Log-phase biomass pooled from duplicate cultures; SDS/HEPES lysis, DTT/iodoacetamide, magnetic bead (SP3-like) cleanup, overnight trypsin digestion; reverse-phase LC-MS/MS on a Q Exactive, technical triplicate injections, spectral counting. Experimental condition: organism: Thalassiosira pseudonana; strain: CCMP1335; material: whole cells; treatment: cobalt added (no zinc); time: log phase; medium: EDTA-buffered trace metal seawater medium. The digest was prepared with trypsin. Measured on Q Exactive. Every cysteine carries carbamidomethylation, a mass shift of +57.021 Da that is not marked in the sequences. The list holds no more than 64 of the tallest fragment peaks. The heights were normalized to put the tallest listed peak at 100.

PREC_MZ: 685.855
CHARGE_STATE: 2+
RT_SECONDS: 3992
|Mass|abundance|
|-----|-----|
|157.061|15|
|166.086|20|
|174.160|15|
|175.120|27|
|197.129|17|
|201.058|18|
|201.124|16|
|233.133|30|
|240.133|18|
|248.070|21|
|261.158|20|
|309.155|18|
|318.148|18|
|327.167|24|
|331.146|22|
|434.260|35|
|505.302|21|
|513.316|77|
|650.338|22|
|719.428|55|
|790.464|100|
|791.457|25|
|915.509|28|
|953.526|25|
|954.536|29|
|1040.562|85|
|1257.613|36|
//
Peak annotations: y4 at 434.260, y5 +A at 505.302, y7 +TL at 719.428, y8 +A at 790.464, y9 +Y at 953.526, y10 +S at 1040.562, y12 +GC at 1257.613, b3 +LGC at 331.146, int CS at 248.070, y9 M+1 at 954.536
Likeliest peptide: LGCSYATLATSVK
Confidence: almost certain, 99%
Alternatives: n/a
PTMs: only the fixed ones; Theoretical neutral mass: 1369.6912 Da; Bond coverage: 7 of 12; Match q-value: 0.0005; Protein match: Pyruvate kinase (PYK1, B8BZT6); Neutral mass: 1369.695 Da